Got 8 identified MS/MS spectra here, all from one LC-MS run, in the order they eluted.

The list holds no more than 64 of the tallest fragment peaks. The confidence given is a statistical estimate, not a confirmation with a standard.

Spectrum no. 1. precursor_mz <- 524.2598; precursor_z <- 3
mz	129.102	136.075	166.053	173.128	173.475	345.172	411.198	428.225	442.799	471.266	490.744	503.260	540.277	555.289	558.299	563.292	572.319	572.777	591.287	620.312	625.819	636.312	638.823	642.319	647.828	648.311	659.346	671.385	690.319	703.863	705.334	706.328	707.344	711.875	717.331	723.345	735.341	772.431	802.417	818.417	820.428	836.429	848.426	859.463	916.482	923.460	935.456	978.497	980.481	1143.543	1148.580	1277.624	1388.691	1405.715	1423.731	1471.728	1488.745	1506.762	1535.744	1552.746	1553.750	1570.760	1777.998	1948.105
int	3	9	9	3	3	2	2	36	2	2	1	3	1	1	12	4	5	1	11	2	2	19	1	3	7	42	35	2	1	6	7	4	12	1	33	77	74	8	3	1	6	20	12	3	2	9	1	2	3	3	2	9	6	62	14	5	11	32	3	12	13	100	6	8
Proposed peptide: RVGDYGSLSGREKM[Oxidation]
Assignment confidence: near certain
Fragment annotation:
- 166.053: y1
- 636.312: y5
- 723.345: y6
- 836.429: y7
- 923.460: y8
- 980.481: y9
- 490.744: y9^2+
- 1143.543: y10
- 428.225: b4
- 591.287: b5
- 648.311: b6
- 735.341: b7
- 848.426: b8
- 935.456: b9
- 1148.580: b11
- 1277.624: b12
- 1405.715: b13
- 659.346: y6-CH4SO
- 705.334: y6-H2O
- 772.431: y7-CH4SO
- 818.417: y7-H2O
- 859.463: y8-CH4SO
- 916.482: y9-CH4SO
- 411.198: b4-NH3
- 717.331: b7-H2O
- 1388.691: b13-NH3
- 563.292: a5
- 620.312: a6
- 707.344: a7
- 820.428: a8
- 1570.760: prec
- 471.266: internal GREK
- 136.075: Imm-Y

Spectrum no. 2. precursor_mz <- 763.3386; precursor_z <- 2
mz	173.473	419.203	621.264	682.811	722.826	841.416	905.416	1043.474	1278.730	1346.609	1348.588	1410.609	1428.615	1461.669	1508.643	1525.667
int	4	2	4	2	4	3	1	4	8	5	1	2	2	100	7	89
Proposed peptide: RFDSDAASQRM[Oxidation]EP
Assignment confidence: very likely
Fragment annotation:
- 905.416: y8
- 419.203: b3
- 621.264: b5
- 1410.609: b12
- 841.416: y8-CH4SO
- 1043.474: y10-CH4SO
- 1346.609: b12-CH4SO
- 1525.667: prec

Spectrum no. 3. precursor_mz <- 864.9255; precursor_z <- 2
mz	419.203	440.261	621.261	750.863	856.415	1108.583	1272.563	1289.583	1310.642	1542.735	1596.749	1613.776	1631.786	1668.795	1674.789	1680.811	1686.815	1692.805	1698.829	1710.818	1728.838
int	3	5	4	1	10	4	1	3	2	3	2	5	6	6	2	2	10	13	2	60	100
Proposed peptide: RFDSDAASPRGEPRAP
Assignment confidence: very likely
Fragment annotation:
- 440.261: y4
- 1108.583: y11
- 1310.642: y13
- 419.203: b3
- 621.261: b5
- 1289.583: b12
- 1542.735: b14
- 1613.776: b15
- 1272.563: b12-NH3
- 1596.749: b15-NH3
- 856.415: prec-NH3^2+
- 1728.838: prec

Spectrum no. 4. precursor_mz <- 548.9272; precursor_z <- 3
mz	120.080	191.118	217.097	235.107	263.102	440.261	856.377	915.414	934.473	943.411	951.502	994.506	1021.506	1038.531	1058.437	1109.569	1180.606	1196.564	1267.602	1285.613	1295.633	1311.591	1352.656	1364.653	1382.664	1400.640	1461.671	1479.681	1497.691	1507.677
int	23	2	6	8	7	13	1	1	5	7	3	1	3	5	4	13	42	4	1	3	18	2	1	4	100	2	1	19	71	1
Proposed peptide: FDSDAASPREEPRAP
Assignment confidence: near certain
Fragment annotation:
- 440.261: y4
- 951.502: y8
- 1038.531: y9
- 1109.569: y10
- 1180.606: y11
- 1295.633: y12
- 1382.664: y13
- 1497.691: y14
- 263.102: b2
- 934.473: y8-NH3
- 1021.506: y9-NH3
- 1364.653: y13-H2O
- 1479.681: y14-H2O
- 235.107: a2
- 120.080: Imm-F

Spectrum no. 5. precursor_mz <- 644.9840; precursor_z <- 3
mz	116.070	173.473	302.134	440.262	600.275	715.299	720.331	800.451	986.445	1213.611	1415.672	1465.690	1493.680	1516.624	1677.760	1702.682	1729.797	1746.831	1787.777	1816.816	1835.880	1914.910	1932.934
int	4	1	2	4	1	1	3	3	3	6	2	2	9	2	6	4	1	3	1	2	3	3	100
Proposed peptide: VRFDSDAASQRMEPRAP
Assignment confidence: very likely
Fragment annotation:
- 116.070: y1
- 440.262: y4
- 1213.611: y11
- 1415.672: y13
- 1677.760: y15
- 720.331: b6
- 1493.680: b13
- 1746.831: b15
- 1729.797: b15-NH3
- 1465.690: a13
- 1932.934: prec

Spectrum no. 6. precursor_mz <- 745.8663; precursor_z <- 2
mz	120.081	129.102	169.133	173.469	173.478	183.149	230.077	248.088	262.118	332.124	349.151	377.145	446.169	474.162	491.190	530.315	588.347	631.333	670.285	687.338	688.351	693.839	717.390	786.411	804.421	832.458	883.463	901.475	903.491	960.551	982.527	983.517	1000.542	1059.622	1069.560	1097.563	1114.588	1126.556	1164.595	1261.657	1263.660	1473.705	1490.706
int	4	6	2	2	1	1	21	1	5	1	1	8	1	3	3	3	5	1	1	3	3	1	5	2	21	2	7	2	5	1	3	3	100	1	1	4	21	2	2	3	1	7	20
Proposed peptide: DNFNPVSEERGKV
Assignment confidence: near certain
Fragment annotation:
- 588.347: y5
- 717.390: y6
- 804.421: y7
- 903.491: y8
- 1000.542: y9
- 1114.588: y10
- 1261.657: y11
- 631.333: y11^2+
- 688.351: y12^2+
- 230.077: b2
- 377.145: b3
- 491.190: b4
- 786.411: y7-H2O
- 982.527: y9-H2O
- 983.517: y9-NH3
- 1097.563: y10-NH3
- 474.162: b4-NH3
- 670.285: b6-NH3
- 349.151: a3
- 262.118: internal NF
- 120.081: Imm-F
Further peaks fit a co-eluting peptide: KVVFEQTKVIADN (2+), giving y2 248.088, b7 832.458, b8 960.551, b9 1059.622, y10 1164.595, y11 1263.660

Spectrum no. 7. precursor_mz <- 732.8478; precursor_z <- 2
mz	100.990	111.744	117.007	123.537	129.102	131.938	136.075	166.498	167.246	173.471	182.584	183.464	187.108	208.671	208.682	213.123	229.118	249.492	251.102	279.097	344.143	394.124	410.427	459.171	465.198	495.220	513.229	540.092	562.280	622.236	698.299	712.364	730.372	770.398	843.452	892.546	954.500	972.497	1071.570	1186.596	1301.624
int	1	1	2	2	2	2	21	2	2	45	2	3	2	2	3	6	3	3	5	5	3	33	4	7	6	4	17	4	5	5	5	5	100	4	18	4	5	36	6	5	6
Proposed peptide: YDDVEIPANTEKA
Assignment confidence: near certain
Fragment annotation:
- 562.280: y5
- 730.372: y7
- 843.452: y8
- 972.497: y9
- 1071.570: y10
- 1186.596: y11
- 1301.624: y12
- 279.097: b2
- 394.124: b3
- 622.236: b5
- 712.364: y7-H2O
- 954.500: y9-H2O
- 251.102: a2
- 229.118: internal VE
- 344.143: internal DVE
- 459.171: internal DDVE
- 513.229: internal PANTE
- 136.075: Imm-Y

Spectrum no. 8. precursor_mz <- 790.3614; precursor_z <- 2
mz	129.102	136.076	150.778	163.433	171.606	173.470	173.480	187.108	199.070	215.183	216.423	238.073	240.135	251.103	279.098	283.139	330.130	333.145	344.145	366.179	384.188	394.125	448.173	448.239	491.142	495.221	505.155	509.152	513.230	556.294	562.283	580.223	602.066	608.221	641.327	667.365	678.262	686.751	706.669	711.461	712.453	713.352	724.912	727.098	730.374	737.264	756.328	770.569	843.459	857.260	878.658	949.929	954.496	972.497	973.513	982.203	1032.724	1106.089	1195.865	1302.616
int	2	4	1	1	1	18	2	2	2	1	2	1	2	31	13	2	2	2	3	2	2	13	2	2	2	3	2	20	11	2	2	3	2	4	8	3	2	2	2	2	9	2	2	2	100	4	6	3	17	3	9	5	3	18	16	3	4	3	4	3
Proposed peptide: DYDDVEIPANTEKA
Assignment confidence: near certain
Fragment annotation:
- 448.239: y4
- 562.283: y5
- 730.374: y7
- 843.459: y8
- 972.497: y9
- 279.098: b2
- 394.125: b3
- 509.152: b4
- 608.221: b5
- 737.264: b6
- 713.352: y7-NH3
- 954.496: y9-H2O
- 491.142: b4-H2O
- 251.103: a2
- 580.223: a5
- 283.139: internal PAN
- 330.130: internal DDV
- 344.145: internal DVE
- 384.188: internal PANT
- 513.230: internal PANTE
- 641.327: internal PANTEK
- 136.076: Imm-Y

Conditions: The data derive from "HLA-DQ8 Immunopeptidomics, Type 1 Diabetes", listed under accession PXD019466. Origin (species): Homo sapiens. Conditions of this sample: material: B lymphoblastoid cells (EBV-transformed), HLA-DQ8 immunopurified peptides; extract: anti-HLA-DQ immunoaffinity, acid elution. Digestion enzyme: none used. The peptides were measured on Orbitrap Fusion.